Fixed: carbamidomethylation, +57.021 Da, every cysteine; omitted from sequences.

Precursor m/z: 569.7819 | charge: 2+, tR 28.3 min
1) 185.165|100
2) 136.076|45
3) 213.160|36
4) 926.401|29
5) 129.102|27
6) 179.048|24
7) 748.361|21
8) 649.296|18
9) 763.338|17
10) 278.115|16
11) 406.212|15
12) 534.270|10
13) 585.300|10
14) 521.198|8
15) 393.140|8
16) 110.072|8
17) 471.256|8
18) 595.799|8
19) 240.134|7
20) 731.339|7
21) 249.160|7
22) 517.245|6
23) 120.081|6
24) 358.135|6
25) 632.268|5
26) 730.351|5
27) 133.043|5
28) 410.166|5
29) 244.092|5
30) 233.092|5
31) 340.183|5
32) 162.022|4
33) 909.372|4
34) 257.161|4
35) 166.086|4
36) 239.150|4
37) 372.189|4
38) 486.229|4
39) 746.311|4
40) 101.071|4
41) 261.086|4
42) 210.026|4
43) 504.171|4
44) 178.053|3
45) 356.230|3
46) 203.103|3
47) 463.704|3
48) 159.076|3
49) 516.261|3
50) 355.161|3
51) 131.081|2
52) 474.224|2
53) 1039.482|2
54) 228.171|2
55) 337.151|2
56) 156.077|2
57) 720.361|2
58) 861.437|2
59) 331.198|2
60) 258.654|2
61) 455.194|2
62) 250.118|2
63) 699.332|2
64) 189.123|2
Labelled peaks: [(179.048, "y1 +C"), (278.115, "y2 +V"), (406.212, "y3 +K"), (534.270, "y4 +Q"), (649.296, "y5 +D"), (763.338, "y6 +N"), (926.401, "y7 +Y"), (463.704, "y7++"), (1039.482, "y8 +I"), (213.160, "b2 +VI"), (861.437, "b7"), (516.261, "y4-H2O"), (517.245, "y4-NH3"), (632.268, "y5-NH3"), (746.311, "y6-NH3"), (909.372, "y7-NH3"), (455.194, "y7-NH3++"), (185.165, "a2"), (228.171, "int. KV"), (244.092, "int. DQ"), (257.161, "int. QK"), (356.230, "int. QKV"), (358.135, "int. NDQ"), (372.189, "int. DQK"), (393.140, "int. YND"), (471.256, "int. DQKV"), (486.229, "int. NDQK"), (521.198, "int. YNDQ"), (101.071, "Q immonium"), (133.043, "C(cam) immonium"), (136.076, "Y immonium")]
Peptide call: VIYNDQKVC
Match confidence: 0.99
Could also be: none
Elemental formula: C49H79N13O16S
Error: +0.4 ppm
Matched intensity: 70%
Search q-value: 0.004
Neutral mass: 1137.549 Da
Cleavage: one end was not made by the enzyme

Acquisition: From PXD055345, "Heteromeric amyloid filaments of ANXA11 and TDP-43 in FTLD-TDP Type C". The sample was sourced from Homo sapiens. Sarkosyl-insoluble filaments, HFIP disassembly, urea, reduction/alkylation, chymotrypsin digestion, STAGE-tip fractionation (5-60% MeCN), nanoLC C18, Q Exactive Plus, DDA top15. Conditions of this sample: material: prefrontal cortex, sarkosyl-insoluble filament extract; clinical group: FTLD-TDP type C; extract: sarkosyl-insoluble, chymotrypsin digest; fraction: 2. Digestion enzyme: chymotrypsin. Fragmentation: HCD; instrument: Q Exactive Plus.